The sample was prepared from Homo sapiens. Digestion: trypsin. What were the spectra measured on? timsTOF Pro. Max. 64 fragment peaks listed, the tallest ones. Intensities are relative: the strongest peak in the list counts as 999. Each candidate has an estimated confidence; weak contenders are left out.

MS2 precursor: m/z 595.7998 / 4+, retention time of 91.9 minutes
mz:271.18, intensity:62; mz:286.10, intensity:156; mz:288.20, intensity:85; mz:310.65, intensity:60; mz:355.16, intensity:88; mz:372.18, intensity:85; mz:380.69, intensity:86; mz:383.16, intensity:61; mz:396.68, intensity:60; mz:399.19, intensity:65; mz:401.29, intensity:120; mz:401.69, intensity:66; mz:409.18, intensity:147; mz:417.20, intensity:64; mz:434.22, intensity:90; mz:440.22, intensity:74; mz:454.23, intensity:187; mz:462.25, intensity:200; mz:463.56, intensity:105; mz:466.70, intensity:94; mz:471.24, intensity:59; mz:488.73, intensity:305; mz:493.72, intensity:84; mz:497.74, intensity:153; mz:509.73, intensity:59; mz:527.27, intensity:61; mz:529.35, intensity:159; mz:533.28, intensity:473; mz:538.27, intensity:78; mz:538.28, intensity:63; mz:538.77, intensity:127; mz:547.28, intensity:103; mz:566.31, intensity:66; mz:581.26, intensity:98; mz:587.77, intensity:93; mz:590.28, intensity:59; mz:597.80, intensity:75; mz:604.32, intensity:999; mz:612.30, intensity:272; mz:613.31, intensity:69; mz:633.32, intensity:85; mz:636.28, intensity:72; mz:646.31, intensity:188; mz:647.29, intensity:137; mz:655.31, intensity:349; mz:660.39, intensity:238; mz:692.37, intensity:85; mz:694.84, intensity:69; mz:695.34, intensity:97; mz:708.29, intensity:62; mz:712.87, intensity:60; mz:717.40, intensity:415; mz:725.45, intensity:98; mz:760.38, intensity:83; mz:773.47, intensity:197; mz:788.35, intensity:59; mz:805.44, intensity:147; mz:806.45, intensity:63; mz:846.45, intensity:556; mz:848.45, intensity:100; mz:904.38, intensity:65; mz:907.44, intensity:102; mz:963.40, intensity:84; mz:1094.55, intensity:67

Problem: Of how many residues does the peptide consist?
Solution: 21 residues in total.

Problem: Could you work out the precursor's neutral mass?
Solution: 2379.170 Da, from (m/z − 1.00728) × 4.

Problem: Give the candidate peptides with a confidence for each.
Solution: HGVDTHLFSVESPQELAAWTR
How sure: 0.99

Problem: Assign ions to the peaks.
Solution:
y3 462.25
y4 533.28
y5 604.32
y6 717.40
y7 846.45
b4 409.18
b6 647.29
b7 760.38
b7++ 380.69
b8 907.44
b8++ 454.23
b9++ 497.74
b10++ 547.28
b12++ 655.31
y9-H2O++ 527.27
b9-H2O++ 488.73
b10-H2O++ 538.27
b12-H2O++ 646.31
b13-H2O++ 694.84
internal-PQE 355.16
b13-H2O++ iso1 695.34

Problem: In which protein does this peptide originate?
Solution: Alpha-1-syntrophin (SNTA1, Q13424), residues 374 to 394.

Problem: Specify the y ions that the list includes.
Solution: y3, y4, y5, y6 and y7.

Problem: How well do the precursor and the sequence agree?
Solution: The calculated m/z comes out at 595.7975, for an error of +3.9 ppm.